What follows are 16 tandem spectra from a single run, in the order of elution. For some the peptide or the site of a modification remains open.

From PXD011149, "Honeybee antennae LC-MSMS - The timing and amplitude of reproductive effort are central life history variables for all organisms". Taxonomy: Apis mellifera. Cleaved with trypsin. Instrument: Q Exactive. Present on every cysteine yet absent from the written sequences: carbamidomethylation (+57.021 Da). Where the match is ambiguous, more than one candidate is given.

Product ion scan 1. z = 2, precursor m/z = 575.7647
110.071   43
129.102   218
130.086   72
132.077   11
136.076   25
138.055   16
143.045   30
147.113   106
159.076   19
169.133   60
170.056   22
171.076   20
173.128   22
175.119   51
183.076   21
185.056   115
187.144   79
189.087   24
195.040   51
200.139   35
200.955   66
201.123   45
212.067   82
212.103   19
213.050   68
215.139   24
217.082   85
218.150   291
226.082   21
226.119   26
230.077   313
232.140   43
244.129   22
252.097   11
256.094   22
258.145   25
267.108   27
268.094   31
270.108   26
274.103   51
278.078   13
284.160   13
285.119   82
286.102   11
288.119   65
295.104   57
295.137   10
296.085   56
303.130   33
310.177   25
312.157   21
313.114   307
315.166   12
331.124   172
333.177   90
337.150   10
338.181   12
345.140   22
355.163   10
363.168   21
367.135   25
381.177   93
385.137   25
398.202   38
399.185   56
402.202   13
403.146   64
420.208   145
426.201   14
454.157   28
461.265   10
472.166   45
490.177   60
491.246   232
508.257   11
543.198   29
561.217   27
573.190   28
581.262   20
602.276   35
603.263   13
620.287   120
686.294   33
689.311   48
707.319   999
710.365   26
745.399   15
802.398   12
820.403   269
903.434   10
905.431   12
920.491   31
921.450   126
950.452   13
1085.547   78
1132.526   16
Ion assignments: y1 +K at 147.11, y2 +A at 218.15, y3 +D at 333.18, y4 +S at 420.21, y5 +A at 491.25, y6 +E at 620.29, y7 +S at 707.32, y8 +I at 820.40, y9 +T at 921.45, b2 +DN at 230.08, b3 +T at 331.12, y1-H2O at 129.10, y1-NH3 at 130.09, y2-H2O at 200.14, y2-NH3 at 201.12, y3-H2O at 315.17, y4-H2O at 402.20, y6-H2O at 602.28, y6-NH3 at 603.26, y7-H2O at 689.31, y8-H2O at 802.40, y9-H2O at 903.43, b2-H2O at 212.07, b2-NH3 at 213.05, b3-H2O at 313.11, b4-H2O at 426.20, a3 at 303.13, int(AS) at 159.08, int(TI-CO) at 187.14, int(SE-CO) at 189.09, int(TI) at 215.14, int(SE) at 217.08, int(ASD-H2O) at 256.09, int(SEA-H2O) at 270.11, int(ASD) at 274.10, int(SEA) at 288.12, int(ASDA) at 345.14, int(EASD) at 403.15
Ranked matches: {"DNTISEASDAK": "high, 99%"}
Modifications: none
Organism: Apis mellifera

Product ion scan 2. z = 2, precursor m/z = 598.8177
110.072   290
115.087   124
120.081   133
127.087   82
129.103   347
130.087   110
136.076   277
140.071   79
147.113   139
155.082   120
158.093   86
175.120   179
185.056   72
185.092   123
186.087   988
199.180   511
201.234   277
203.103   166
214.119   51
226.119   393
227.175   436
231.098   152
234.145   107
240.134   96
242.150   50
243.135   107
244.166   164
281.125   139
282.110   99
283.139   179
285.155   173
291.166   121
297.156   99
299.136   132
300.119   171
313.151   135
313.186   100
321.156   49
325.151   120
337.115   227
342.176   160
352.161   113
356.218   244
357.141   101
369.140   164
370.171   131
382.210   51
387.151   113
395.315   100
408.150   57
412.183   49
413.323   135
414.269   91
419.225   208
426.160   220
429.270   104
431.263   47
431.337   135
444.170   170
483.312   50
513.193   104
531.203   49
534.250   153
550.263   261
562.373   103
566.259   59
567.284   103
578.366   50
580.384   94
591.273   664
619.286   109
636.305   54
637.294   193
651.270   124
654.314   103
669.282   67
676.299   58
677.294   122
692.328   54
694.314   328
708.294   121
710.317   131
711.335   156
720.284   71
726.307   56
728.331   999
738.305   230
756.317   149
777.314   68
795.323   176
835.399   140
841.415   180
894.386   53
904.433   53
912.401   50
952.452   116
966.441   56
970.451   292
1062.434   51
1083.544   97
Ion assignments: y1 +K at 147.11, y2 +S at 234.15, y3 +G at 291.17, y5 +GA at 419.23, y6 +D at 534.25, y7 +G at 591.27, y8 +H at 728.33, y9 +L at 841.42, y10 +E at 970.45, y11 +L at 1083.54, b2 +LL at 227.18, b3 +E at 356.22, y1-H2O at 129.10, y1-NH3 at 130.09, y8-H2O at 710.32, y10-H2O at 952.45, a2 at 199.18, int(GAG) at 186.09, immonium H at 110.07
Ranked matches: {"LLELHGDGAGSK": "high, 99%"}
Modifications: none
Organism: Apis mellifera

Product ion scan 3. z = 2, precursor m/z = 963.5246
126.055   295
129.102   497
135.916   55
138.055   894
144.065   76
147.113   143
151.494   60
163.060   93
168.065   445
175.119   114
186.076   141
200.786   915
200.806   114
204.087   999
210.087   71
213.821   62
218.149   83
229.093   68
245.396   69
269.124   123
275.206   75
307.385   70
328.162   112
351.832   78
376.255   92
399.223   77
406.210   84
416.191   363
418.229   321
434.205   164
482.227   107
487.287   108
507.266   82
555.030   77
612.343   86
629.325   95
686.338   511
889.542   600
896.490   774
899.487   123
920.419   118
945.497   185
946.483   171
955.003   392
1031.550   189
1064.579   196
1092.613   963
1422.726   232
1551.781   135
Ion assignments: y1 +K at 147.11, y2 +K at 275.21, y3 +T at 376.26, b5 at 612.34, b8 +LGN at 896.49, b10 +PA at 1064.58, b13 +QTE at 1422.73, y1-H2O at 129.10, y4-NH3 at 487.29, y9-NH3++ at 507.27, precursor-NH3++ at 955.00
Ranked matches: {"VRQEVLGNPAQTEQTKK": "fairly high, 90%"}
Modifications: none
Organism: Apis mellifera

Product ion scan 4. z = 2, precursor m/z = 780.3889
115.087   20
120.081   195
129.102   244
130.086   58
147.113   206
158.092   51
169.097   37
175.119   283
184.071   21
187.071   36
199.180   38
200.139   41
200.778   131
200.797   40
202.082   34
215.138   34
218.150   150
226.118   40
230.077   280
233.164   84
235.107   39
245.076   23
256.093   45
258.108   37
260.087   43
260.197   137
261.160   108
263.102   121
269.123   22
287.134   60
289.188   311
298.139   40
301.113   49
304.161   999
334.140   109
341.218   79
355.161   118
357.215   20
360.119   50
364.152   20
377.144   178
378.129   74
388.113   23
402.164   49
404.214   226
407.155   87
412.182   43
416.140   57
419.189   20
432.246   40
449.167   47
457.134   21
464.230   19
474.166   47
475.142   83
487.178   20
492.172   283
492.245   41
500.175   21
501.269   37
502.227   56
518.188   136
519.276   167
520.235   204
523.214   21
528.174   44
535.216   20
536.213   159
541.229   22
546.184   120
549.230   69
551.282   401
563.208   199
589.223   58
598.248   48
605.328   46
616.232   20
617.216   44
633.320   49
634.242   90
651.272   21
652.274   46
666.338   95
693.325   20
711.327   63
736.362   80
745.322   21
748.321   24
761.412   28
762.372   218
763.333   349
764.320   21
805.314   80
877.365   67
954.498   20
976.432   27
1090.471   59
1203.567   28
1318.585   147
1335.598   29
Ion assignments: y1 +R at 175.12, y6 at 748.32, y7 +E at 877.37, y8 +V at 976.43, y9 +N at 1090.47, y10 +I at 1203.57, y11 +D at 1318.59, b3 +LKD at 357.22, b12++ at 693.33, y1-NH3 at 158.09
Ranked matches: {"LKDINVENTEDNR": "fairly high, 90%"}
Modifications: none
Organism: Apis mellifera

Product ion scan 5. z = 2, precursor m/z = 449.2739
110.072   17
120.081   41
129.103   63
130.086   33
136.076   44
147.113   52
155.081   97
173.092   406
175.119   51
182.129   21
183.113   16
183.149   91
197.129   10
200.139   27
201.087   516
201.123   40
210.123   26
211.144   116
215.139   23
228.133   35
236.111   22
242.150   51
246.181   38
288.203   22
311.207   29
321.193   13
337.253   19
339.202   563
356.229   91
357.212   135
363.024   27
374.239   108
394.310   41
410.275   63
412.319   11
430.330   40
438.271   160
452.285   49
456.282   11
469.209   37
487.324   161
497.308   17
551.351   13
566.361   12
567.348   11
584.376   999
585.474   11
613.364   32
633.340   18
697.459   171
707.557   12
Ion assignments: y1 +K at 147.11, y2 +V at 246.18, y3 +Q at 374.24, y4 +L at 487.32, y5 +P at 584.38, y6 +I at 697.46, b2 +AE at 201.09, y1-H2O at 129.10, y1-NH3 at 130.09, y3-H2O at 356.23, y3-NH3 at 357.21, y5-NH3 at 567.35, a2 at 173.09, int(IP-CO) at 183.15, int(QV-CO) at 200.14, int(IP) at 211.14, int(QV) at 228.13, int(LQ) at 242.15, int(PLQ) at 339.20, int(PLQV) at 438.27, int(IPLQ) at 452.29
Ranked matches: {"AEIPLQVK": "high, 99%"}
Modifications: none
Organism: Apis mellifera

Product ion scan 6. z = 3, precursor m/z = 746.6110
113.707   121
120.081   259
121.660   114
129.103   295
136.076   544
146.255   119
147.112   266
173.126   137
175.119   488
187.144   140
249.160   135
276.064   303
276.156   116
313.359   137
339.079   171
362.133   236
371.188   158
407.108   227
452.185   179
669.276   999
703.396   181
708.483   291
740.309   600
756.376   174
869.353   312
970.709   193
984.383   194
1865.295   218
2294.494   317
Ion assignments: y1 +R at 175.12, y5 at 669.28, y6 +A at 740.31, y7 +E at 869.35, y8 +D at 984.38, b2 +CD at 276.06, b3 +M at 407.11, immonium Y at 136.08
Ranked matches: {"CDMTVDCVDGTDEAGCNYR": "fairly high, 90%"}
Modifications: only the fixed ones
Organism: Apis mellifera

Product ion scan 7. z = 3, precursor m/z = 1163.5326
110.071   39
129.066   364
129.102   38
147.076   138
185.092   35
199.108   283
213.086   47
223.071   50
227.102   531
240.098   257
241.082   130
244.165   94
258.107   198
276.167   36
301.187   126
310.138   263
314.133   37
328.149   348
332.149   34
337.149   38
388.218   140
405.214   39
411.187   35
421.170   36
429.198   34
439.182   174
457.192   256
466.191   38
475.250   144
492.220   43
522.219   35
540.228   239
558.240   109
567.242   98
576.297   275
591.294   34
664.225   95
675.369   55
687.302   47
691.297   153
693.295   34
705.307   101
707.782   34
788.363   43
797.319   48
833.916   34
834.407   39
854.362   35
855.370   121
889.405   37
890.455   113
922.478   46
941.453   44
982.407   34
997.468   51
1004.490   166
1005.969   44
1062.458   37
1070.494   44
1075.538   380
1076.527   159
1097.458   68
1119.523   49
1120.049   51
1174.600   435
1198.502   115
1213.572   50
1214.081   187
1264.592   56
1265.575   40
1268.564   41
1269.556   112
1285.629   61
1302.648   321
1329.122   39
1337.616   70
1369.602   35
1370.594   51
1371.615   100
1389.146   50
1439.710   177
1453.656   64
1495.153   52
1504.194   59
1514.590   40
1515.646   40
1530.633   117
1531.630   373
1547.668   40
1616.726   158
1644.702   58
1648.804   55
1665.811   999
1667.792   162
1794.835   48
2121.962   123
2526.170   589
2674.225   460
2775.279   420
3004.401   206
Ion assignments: y2 +PK at 244.17, y3 +G at 301.19, y4 +S at 388.22, y5 +S at 475.25, y6 +T at 576.30, y7 +V at 675.37, y9 +TN at 890.46, y10 +N at 1004.49, y11 +A at 1075.54, y12 +V at 1174.60, y13 +Q at 1302.65, y14 +H at 1439.71, y16 +PE at 1665.81, y17 +E at 1794.84, y18++ +S at 941.45, y19++ +E at 1005.97, y21++ +VQ at 1119.52, y23++ +TS at 1213.57, y25 +FT at 2674.23, y25++ at 1337.62, y26 +T at 2775.28, b2 +EQ at 258.11, y1-H2O at 129.10, y13-NH3 at 1285.63, y16-NH3 at 1648.80, y17-NH3++ at 889.41, y19-NH3++ at 997.47, y20-NH3 at 2121.96, y25-NH3++ at 1329.12, b2-H2O at 240.10, b2-NH3 at 241.08, b3-H2O at 337.15, b4-H2O at 466.19, b5-H2O at 567.24, b7-H2O at 797.32, int(PE-CO) at 199.11, int(PE) at 227.10, int(PET-H2O) at 310.14, int(SEP) at 314.13, int(PET) at 328.15, int(PETE) at 457.19, int(PEHQ) at 492.22, int(PETET) at 558.24, int(PETETF) at 705.31, immonium H at 110.07
Ranked matches: {"EQPETETFTTSVQESEPEHQVANTNVTSSGPK": "high, 99%"}
Modifications: none
Organism: Apis mellifera

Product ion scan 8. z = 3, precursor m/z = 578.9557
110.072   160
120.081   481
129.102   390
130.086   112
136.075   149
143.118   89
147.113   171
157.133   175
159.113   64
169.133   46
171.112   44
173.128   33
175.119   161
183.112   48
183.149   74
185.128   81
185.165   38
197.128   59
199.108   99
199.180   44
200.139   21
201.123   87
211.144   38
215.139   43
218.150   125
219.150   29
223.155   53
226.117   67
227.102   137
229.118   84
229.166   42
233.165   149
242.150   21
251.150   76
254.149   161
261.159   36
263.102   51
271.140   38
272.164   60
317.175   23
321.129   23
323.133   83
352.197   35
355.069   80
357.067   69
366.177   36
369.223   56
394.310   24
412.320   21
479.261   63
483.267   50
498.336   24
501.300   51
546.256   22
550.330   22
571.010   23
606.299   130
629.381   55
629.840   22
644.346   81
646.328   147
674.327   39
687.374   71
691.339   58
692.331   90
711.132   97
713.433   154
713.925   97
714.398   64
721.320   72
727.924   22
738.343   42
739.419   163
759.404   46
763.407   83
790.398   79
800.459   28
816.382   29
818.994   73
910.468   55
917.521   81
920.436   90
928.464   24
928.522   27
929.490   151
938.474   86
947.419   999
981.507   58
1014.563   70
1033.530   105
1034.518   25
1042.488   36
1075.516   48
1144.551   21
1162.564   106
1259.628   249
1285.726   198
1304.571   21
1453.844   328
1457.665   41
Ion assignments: y1 +R at 175.12, y5 at 606.30, y6 +D at 721.32, y8 +PE at 947.42, y9 +K at 1075.52, y11 +DN at 1304.57, b2 +IF at 261.16, y13-NH3 at 1457.67, a2 at 233.17, immonium F at 120.08, immonium Y at 136.08
Ranked matches: {"IFGIDNKPEDYNGPR": "high, 98%"}
Modifications: none
Organism: Apis mellifera

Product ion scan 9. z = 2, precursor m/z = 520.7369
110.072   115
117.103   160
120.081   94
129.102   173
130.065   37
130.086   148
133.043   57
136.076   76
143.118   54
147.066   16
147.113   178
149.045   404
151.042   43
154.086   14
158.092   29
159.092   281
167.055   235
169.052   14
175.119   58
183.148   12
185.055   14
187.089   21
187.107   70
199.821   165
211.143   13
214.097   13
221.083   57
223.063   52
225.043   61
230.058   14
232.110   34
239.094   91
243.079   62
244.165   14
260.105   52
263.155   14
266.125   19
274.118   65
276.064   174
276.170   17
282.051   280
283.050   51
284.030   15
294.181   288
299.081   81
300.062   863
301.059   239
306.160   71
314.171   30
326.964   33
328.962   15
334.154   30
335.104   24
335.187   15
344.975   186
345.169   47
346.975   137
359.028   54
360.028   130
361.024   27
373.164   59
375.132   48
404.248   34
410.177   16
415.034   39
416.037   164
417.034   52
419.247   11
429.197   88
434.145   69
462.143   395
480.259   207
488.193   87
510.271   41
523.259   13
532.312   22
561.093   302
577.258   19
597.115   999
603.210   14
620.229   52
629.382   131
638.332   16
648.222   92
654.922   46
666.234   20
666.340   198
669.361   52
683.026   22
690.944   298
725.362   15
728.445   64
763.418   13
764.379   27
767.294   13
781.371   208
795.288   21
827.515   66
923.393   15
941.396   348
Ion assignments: y1 +K at 147.11, y2 +F at 294.18, y3 +W at 480.26, y4 +W at 666.34, y5 +D at 781.37, y6 +C at 941.40, b2 +VC at 260.11, b3 +D at 375.13, y1-H2O at 129.10, y1-NH3 at 130.09, y2-H2O at 276.17, y6-H2O at 923.39, a2 at 232.11, int(CDW) at 462.14, int(DWW) at 488.19, int(CDWW) at 648.22, immonium F at 120.08, immonium C(cam) at 133.04, immonium W at 159.09
Ranked matches: {"VCDWWFK": "high, 99%"}
Modifications: only the fixed ones
Organism: Apis mellifera
Probably co-isolated: DVVVPLIMR (2+), giving y1 at 175.12, y2 at 306.16, b3 at 314.17, y5 at 629.38, y6 at 728.45, y7 at 827.52

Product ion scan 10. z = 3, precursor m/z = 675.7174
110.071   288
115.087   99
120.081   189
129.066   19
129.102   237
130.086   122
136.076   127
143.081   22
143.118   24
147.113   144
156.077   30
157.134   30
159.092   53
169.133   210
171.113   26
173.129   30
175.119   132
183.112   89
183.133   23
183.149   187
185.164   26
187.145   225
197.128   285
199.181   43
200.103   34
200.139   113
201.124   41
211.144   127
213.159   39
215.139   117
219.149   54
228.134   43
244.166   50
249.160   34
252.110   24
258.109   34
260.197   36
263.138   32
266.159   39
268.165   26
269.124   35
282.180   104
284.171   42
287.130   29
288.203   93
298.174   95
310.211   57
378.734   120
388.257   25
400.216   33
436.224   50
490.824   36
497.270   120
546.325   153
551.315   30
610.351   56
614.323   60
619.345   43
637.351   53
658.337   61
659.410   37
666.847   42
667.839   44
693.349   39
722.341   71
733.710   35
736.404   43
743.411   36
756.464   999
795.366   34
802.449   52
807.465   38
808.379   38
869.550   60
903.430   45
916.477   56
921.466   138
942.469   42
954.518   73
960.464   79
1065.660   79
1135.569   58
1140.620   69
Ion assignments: y1 +K at 147.11, y2 +L at 260.20, y3 +Q at 388.26, y5 +SA at 546.33, y6 +I at 659.41, y7 +P at 756.46, y7++ at 378.73, y8 +I at 869.55, y10 +PV at 1065.66, b10 at 960.46, y1-H2O at 129.10, y1-NH3 at 130.09, b6-H2O at 614.32, b10-H2O at 942.47, a2 at 219.15, int(AEG) at 258.11, int(APV) at 268.17, int(PIS) at 298.17, int(PVI) at 310.21, int(ISAQ) at 400.22, int(PISAQ) at 497.27, int(PISAQL) at 610.35, immonium F at 120.08
Ranked matches: {"FVQGTVAEGAPVIPISAQLK": "fairly high, 90%"}
Modifications: none
Organism: Apis mellifera

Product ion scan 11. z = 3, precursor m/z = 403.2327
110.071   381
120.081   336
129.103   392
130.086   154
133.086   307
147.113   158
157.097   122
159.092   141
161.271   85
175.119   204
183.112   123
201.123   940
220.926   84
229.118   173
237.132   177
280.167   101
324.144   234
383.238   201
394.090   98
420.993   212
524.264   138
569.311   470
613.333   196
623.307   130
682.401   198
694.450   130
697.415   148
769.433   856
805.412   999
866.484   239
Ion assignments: y1 +K at 147.11, y3 +HV at 383.24, y4 +W at 569.31, y5 +L at 682.40, y6 +S at 769.43, y7 +P at 866.48, b2 +ID at 229.12, y1-H2O at 129.10, y1-NH3 at 130.09, a2 at 201.12, int(HV) at 237.13, int(WH) at 324.14, immonium H at 110.07, immonium W at 159.09
Ranked matches: {"IDIPSLWHVK": "high, 99%"}
Modifications: none
Organism: Apis mellifera

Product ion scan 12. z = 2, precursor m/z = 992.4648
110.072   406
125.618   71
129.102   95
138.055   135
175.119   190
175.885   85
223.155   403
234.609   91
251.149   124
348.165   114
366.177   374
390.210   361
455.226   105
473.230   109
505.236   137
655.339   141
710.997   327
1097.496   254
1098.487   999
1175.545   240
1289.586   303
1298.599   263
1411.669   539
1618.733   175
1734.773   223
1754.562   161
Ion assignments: y1 +R at 175.12, y9 at 1175.55, y10 +N at 1289.59, y13 +ITD at 1618.73, b2 +HI at 251.15, b3 +D at 366.18, b3-H2O at 348.17, a2 at 223.16, immonium H at 110.07
Ranked matches: {"HIDITDNPLICDCELR": "fairly high, 90%"}
Modifications: only the fixed ones
Organism: Apis mellifera

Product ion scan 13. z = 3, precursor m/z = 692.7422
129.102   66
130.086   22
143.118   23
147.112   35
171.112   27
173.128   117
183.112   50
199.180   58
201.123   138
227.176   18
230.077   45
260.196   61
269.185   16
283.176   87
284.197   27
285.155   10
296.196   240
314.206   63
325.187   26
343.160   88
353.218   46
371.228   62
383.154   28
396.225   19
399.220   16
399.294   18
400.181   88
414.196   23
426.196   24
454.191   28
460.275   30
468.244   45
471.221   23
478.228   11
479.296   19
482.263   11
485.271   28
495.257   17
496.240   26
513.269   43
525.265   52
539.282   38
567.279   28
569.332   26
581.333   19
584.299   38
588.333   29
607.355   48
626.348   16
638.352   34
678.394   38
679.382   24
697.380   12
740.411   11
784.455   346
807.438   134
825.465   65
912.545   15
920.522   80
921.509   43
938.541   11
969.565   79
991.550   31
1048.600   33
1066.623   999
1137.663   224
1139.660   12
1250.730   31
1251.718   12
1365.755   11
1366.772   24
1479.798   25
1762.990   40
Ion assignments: y1 +K at 147.11, y2 +I at 260.20, y4 +AE at 460.28, y5 +Q at 588.33, y7 +PV at 784.46, y8 +K at 912.55, y9 +G at 969.57, y10 +P at 1066.62, y11 +A at 1137.66, y11++ at 569.33, y12 +L at 1250.73, y13 +D at 1365.76, y14 +N at 1479.80, y14++ at 740.41, y16++ +GL at 825.47, y17 +L at 1762.99, y18++ +L at 938.54, b2 +IS at 201.12, b3 +L at 314.21, y1-H2O at 129.10, y1-NH3 at 130.09, y3-H2O at 371.23, y10-H2O at 1048.60, b2-H2O at 183.11, b3-H2O at 296.20, a2 at 173.13, int(LG-CO) at 143.12, int(LG) at 171.11, int(LL-CO) at 199.18, int(LL) at 227.18, int(ND) at 230.08, int(PGK) at 283.18, int(LLG) at 284.20, int(GLN) at 285.16, int(PVQ) at 325.19, int(LND) at 343.16, int(PVQA) at 396.23, int(GLND) at 400.18, int(NDLA) at 414.20, int(PGKPV) at 479.30, int(PVQAE) at 525.27, int(PGKPVQ) at 607.36, int(PVQAEI) at 638.35
Ranked matches: {"ISLLGLNDLAPGKPVQAEIK": "high, 99%"}
Modifications: none
Organism: Apis mellifera

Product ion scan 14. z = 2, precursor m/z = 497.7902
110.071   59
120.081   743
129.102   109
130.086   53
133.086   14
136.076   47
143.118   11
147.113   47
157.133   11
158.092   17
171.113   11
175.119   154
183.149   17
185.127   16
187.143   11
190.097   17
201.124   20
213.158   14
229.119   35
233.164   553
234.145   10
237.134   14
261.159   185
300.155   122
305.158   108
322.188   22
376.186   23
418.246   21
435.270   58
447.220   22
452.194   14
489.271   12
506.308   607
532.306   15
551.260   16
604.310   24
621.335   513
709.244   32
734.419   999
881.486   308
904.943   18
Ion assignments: y1 +R at 175.12, y2 +F at 322.19, y3 +L at 435.27, y4 +A at 506.31, y5 +D at 621.34, y6 +L at 734.42, y7 +F at 881.49, b2 +LF at 261.16, b4 +LD at 489.27, y1-NH3 at 158.09, y2-NH3 at 305.16, y3-NH3 at 418.25, y5-NH3 at 604.31, a2 at 233.16, int(AL-CO) at 157.13, int(AL) at 185.13, int(LD-CO) at 201.12, int(LD) at 229.12, int(LDA) at 300.16, int(FLD) at 376.19, int(FLDA) at 447.22, immonium F at 120.08
Ranked matches: {"LFLDALFR": "high, 99%"}
Modifications: none
Organism: Apis mellifera

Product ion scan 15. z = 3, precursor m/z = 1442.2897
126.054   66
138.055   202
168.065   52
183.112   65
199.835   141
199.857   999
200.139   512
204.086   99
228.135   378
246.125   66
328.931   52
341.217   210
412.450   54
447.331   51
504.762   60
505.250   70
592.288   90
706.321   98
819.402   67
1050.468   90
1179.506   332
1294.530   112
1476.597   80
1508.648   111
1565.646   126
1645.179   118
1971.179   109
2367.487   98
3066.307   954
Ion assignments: y4 at 505.25, y5 +S at 592.29, y6 +N at 706.32, y7 +I at 819.40, y9 +CA at 1050.47, y10 +E at 1179.51, y11 +D at 1294.53, y13 +DV at 1508.65, y28++ at 1645.18, b2 +NL at 228.14, b3 +I at 341.22, a2 at 200.14
Ranked matches: {"NLIGSFMCICPPGYQQIGM[Oxidation]TDECKDVDECAINSGLCR": "medium, 70%", "NLIGSFM[Oxidation]CICPPGYQQIGMTDECKDVDECAINSGLCR": "very low, 20%"}
The doubt is over which residue is modified.
Organism: Apis mellifera

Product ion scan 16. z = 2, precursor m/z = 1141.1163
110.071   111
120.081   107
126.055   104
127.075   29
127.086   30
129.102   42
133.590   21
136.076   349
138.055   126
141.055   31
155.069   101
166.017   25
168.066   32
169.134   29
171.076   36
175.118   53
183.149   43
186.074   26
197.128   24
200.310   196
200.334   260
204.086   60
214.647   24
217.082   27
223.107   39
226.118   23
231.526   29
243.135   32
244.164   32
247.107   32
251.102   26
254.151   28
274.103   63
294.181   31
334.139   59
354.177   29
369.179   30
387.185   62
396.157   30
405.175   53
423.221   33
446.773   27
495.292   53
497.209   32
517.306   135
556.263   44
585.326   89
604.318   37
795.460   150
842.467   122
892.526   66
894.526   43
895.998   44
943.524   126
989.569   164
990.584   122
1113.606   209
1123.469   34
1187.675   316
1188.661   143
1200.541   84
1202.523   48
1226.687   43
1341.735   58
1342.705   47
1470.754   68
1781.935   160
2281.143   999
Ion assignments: y1 +R at 175.12, y4 +LQT at 517.31, y7 +PID at 842.47, y8 +T at 943.52, y10 +GI at 1113.61, y11 +L at 1226.69, y12 +D at 1341.74, y13 +E at 1470.75, y16 +PTL at 1781.94, b4 at 387.19, b4-H2O at 369.18
Ranked matches: {"IDSALPTLEDLGITPIDLQTR": "high, 99%"}
Modifications: none
Organism: Apis mellifera